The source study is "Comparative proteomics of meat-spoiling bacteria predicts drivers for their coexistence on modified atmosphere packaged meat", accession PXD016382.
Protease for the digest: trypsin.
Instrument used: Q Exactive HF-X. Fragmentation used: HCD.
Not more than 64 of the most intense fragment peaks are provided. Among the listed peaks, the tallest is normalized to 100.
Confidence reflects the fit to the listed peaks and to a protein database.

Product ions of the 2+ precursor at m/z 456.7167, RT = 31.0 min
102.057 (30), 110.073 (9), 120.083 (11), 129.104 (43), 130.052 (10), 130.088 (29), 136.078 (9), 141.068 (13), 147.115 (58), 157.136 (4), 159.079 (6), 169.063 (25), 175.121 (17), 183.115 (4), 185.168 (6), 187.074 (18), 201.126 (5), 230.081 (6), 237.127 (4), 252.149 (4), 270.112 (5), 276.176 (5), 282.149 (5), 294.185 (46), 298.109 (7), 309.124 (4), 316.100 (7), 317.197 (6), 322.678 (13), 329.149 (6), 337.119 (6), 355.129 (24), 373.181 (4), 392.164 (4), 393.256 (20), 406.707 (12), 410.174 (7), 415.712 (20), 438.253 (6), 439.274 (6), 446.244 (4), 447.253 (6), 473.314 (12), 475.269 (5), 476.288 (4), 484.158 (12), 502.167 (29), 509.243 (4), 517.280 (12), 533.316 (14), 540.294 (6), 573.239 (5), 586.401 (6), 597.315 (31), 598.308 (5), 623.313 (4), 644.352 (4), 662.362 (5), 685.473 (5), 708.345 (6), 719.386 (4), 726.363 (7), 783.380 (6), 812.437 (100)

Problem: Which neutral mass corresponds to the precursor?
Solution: 911.419 Da = 2 × (m/z − 1.00728).

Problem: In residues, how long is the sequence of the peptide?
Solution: A total of 8 residues.

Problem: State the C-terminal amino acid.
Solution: Residue: lysine (K).

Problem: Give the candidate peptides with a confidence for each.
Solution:
1. EGEGM[+15.9949]VFK, probability 0.99

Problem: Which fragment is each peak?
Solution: 102.06 [a1], 120.08 [immonium F], 129.10 [y1-H2O], 130.09 [y1-NH3], 147.12 [y1], 159.08 [a2], 169.06 [b2-H2O], 187.07 [b2], 276.18 [y2-H2O], 294.19 [y2], 298.11 [b3-H2O], 355.13 [b4-H2O], 393.26 [y3], 502.17 [b5-H2O], 533.32 [y5-CH4SO], 540.29 [y4], 597.32 [y5], 662.36 [y6-CH4SO], 708.35 [y6-H2O], 719.39 [y7-CH4SO], 726.36 [y6], 783.38 [y7]

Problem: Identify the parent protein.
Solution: DNA-directed RNA polymerase subunit beta' (rpoC, A0A2R7ZTM7, Carnobacterium divergens), residues 510 to 517; number of other genes with the same peptide: 1.